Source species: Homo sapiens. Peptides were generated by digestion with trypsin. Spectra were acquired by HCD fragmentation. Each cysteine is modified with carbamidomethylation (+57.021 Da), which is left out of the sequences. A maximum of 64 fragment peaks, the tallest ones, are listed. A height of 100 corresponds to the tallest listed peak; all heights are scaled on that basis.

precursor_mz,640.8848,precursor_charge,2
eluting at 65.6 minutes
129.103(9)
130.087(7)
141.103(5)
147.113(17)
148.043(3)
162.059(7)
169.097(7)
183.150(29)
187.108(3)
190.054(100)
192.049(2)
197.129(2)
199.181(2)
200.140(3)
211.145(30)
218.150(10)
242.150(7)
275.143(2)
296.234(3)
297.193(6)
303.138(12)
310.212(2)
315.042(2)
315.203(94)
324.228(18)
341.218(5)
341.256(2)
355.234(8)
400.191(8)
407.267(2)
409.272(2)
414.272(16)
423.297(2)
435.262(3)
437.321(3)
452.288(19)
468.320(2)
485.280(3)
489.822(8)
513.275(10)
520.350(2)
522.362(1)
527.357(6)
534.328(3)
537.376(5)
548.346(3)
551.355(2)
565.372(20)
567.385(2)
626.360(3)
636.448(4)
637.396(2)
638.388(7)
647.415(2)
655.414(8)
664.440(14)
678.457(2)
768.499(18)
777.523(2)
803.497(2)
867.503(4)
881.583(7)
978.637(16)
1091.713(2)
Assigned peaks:
147.113  y1+
218.150  y2+
315.203  y3+
414.272  y4+
527.357  y5+
655.414  y6+
768.499  y7+
881.583  y8+
978.637  y9+
489.822  y9++
1091.713  y10+
190.054  b1+
303.138  b2+
400.191  b3+
513.275  b4+
626.360  b5+
867.503  b7+
129.103  y1-H2O+
130.087  y1-NH3+
200.140  y2-H2O+
297.193  y3-H2O+
638.388  y6-NH3+
162.059  a1+
275.143  a2+
485.280  a4+
141.103  internal-PA-CO
169.097  internal-PA
183.150  internal-LP-CO
197.129  internal-VP
211.145  internal-LP
242.150  internal-LQ
310.212  internal-LVP
324.228  internal-LPL
341.218  internal-QLV
355.234  internal-LLQ
452.288  internal-PLLQ
468.320  internal-LLQL
565.372  internal-PLLQL
664.440  internal-PLLQLV
Assignment: (ac)-M(ox)LPLLQLVPAK
How sure: 0.99
Molecular formula: C60H105N13O15S
Explained intensity: 90%
Cleavages seen: 10 of 10
Stretches of unproven order: none